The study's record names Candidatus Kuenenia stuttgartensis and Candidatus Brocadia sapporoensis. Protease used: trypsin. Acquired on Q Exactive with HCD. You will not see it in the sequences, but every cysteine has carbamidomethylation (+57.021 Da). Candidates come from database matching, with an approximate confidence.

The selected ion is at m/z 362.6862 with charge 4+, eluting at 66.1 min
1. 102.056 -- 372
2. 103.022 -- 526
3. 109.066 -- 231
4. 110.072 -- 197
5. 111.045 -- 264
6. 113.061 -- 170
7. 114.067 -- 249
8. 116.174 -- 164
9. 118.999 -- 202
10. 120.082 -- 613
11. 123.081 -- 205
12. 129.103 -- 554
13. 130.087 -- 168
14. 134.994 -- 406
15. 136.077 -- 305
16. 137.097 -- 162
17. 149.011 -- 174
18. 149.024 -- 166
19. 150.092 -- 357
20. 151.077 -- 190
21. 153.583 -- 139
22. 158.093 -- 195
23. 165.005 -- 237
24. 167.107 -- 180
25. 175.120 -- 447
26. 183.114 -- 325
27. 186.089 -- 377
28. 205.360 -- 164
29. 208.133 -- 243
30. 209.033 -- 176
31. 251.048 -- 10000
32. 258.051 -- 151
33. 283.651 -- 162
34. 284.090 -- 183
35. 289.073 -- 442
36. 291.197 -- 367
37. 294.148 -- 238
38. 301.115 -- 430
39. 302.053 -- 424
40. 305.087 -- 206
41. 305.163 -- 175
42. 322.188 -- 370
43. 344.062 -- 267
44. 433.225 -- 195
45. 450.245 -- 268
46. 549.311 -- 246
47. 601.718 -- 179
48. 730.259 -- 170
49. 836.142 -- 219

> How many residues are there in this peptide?
Length: 12 residues.

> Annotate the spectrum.
imm. E	102.056
imm. F	120.082
a2	158.093
y1	175.120
b2	186.089
b3-17	284.090
b3	301.115
y2-17	305.163
y2	322.188
y3-17	433.225
y3	450.245
y4	549.311

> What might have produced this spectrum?
ANDLEEVQVQFR (confidence 0.99)